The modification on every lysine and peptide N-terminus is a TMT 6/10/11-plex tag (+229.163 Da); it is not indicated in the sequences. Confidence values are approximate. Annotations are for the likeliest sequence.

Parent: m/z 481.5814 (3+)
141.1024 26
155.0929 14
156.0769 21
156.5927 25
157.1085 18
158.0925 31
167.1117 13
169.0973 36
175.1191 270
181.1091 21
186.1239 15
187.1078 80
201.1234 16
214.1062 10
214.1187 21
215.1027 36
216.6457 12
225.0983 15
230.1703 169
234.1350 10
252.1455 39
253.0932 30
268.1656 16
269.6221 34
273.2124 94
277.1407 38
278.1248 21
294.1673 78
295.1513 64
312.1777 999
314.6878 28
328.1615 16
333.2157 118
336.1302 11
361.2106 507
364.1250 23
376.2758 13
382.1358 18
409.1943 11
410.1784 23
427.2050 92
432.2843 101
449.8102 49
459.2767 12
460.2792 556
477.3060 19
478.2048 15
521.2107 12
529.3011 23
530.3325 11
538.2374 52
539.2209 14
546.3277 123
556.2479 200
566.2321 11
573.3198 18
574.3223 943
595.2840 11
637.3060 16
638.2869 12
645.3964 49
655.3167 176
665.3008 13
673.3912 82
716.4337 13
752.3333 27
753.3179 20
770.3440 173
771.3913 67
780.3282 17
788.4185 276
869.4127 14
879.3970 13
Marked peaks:
y2++	156.59
y1-H2O	157.11
y1-NH3	158.09
y1	175.12
VN-CO internal	186.12
VD-CO internal	187.11
y3++	214.11
VN internal	214.12
VD internal	215.10
DH-CO internal	225.10
whole tag	230.17
DH internal	253.09
y4-H2O++	269.62
y2-H2O	294.17
y2-NH3	295.15
y2	312.18
y5++	328.16
a1	333.22
b1	361.21
EDH-H2O internal	364.13
EDH internal	382.14
y3-H2O	409.19
y3-NH3	410.18
y3	427.21
a2	432.28
b2	460.28
y4-H2O	538.24
y4-NH3	539.22
a3	546.33
y4	556.25
b3	574.32
y5-H2O	637.31
y5-NH3	638.29
a4	645.40
y5	655.32
b4	673.39
y6-H2O	752.33
y6-NH3	753.32
y6	770.34
b5-NH3	771.39
b5	788.42
y7	869.41
Top candidate: MVNVDVEDHR [99%]
Chemical formula: C57[13C]4H100N17[15N]O20S | Mass error: +2.6 ppm | Intensity explained: 89% | Bonds covered: 9 of 9 | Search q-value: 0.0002 | Order not fixed by the main ion series: none

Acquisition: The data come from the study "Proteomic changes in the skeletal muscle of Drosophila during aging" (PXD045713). The analysed material came from Drosophila melanogaster. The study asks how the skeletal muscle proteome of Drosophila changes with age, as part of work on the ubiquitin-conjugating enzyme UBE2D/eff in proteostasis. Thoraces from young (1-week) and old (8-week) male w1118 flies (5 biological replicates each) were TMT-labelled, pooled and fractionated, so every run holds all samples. Conditions of this sample: run type: fraction series; strain: w1118; material: thorax (skeletal muscle), male; mixed conditions: age 1 week and 8 weeks; fraction: 10. The protease here was trypsin. The instrument in this experiment was Orbitrap Fusion; ions were fragmented by HCD.